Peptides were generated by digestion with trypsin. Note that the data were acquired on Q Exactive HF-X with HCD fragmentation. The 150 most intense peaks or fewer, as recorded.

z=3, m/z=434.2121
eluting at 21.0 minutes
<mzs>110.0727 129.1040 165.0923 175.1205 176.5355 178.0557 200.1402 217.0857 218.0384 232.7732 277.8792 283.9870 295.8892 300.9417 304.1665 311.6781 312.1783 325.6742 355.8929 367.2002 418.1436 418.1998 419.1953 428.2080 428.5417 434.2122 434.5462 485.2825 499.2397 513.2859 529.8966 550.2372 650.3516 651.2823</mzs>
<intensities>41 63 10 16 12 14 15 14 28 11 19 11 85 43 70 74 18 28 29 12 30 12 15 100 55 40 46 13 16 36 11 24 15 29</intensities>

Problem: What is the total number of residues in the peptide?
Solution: The peptide is 10 residues long.

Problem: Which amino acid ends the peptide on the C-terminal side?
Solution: It is arginine (R).

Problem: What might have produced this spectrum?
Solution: LRNEHTMDER
Est. probability: 99%

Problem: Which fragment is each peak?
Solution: y1 (175.1205); y2 (304.1665); y3 (419.1953); y4 (550.2372); y5 (651.2823); b4 (513.2859); b5 (650.3516); b5(2+) (325.6742); b8(2+) (499.2397); b6-H2O(2+) (367.2002); precursor-H2O(3+) (428.2080); precursor(3+) (434.2122); imm(H) (110.0727); precursor-H2O(3+) iso1 (428.5417); precursor(3+) iso1 (434.5462)

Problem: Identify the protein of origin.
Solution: Small ribosomal subunit protein uS7 (rpsG, A0AB35G099, Leuconostoc gelidum), residues 110 to 119.